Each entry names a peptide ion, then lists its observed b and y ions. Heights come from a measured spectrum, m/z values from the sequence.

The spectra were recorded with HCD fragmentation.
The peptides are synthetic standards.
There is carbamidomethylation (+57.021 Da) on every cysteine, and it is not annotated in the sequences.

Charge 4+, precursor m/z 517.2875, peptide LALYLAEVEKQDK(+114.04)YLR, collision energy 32
175.119=0.17 "y1"
185.128=0.55 "b2"
288.203=0.12 "y2"
298.213=0.29 "b3"
347.206=0.02 "y4²⁺"
404.719=0.01 "y5²⁺"
431.570=0.02 "y9³⁺"
451.266=0.21 "y3"
461.276=0.31 "b4"
532.796=0.38 "y7²⁺"
574.360=0.11 "b5"
590.312=0.06 "y13³⁺"
597.317=0.42 "y8²⁺"
645.397=0.05 "b6"
646.852=0.62 "y9²⁺"
693.404=0.17 "y4"
711.373=0.54 "y10²⁺"
746.891=1.00 "y11²⁺"
774.440=0.02 "b7"
803.433=0.62 "y12²⁺"
808.431=0.20 "y5"
884.965=0.34 "y13²⁺"
936.490=0.30 "y6"
1064.585=0.13 "y7"
1193.627=0.09 "y8"
1292.696=0.02 "y9"
1421.738=0.01 "y10"

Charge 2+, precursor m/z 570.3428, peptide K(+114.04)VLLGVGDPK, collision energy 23
147.113=0.01 "y1"
244.166=1.00 "y2"
342.214=0.23 "b2"
359.193=0.01 "y3"
416.214=0.08 "y4"
455.298=0.18 "b3"
515.282=0.02 "y5"
568.382=0.20 "b4"
572.304=0.22 "y6"
625.403=0.02 "b5"
685.388=0.21 "y7"
724.472=0.11 "b6"
781.493=0.02 "b7"
798.472=0.46 "y8"
896.520=0.78 "b8"
897.540=0.30 "y9"

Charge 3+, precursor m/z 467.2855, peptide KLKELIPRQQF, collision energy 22
166.086=0.22 "y1"
242.186=0.04 "b2"
306.708=0.04 "b5²⁺"
338.182=0.46 "y5²⁺"
363.250=0.75 "b6²⁺"
394.724=0.03 "y6²⁺"
553.856=0.04 "b9²⁺"
578.305=0.03 "y4"
612.408=0.13 "b5"
617.885=0.32 "b10²⁺"
636.377=0.04 "y10²⁺"
675.357=1.00 "y5"
725.492=0.16 "b6"

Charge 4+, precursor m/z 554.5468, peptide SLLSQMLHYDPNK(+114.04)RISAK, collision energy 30
147.113=0.06 "y1"
201.123=0.42 "b2"
218.150=0.02 "y2"
305.182=0.02 "y3"
314.207=0.03 "b3"
418.266=0.01 "y4"
481.588=0.02 "y11³⁺"
514.304=1.00 "y8²⁺"
519.283=0.02 "y12³⁺"
537.276=0.01 "b9²⁺"
562.963=0.03 "y13³⁺"
571.817=0.03 "y9²⁺"
599.974=0.11 "b14³⁺"
605.649=0.09 "y14³⁺"
634.660=0.62 "y15³⁺"
653.349=0.15 "y10²⁺"
660.339=0.21 "b6"
666.679=0.17 "b16³⁺"
672.355=0.91 "y16³⁺"
721.879=0.34 "y11²⁺"
778.421=0.20 "y12²⁺"
843.941=0.25 "y13²⁺"
899.457=0.05 "b14²⁺"
907.970=0.08 "y14²⁺"
951.486=0.15 "y15²⁺"
1027.601=0.06 "y8"
1142.628=0.02 "y9"
1305.691=0.01 "y10"

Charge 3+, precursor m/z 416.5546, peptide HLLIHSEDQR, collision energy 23
175.119=0.02 "y1"
251.150=0.16 "b2"
303.178=0.78 "y2"
307.692=0.35 "b5²⁺"
317.643=0.03 "y5²⁺"
351.208=0.11 "b6²⁺"
364.234=0.10 "b3"
386.173=0.15 "y6²⁺"
415.730=0.06 "b7²⁺"
418.204=0.07 "y3"
442.715=0.05 "y7²⁺"
473.243=1.00 "b8²⁺"
477.318=0.28 "b4"
499.257=0.18 "y8²⁺"
537.272=0.01 "b9²⁺"
547.247=0.08 "y4"
555.799=0.24 "y9²⁺"
614.377=0.03 "b5"
634.279=0.43 "y5"
771.338=0.04 "y6"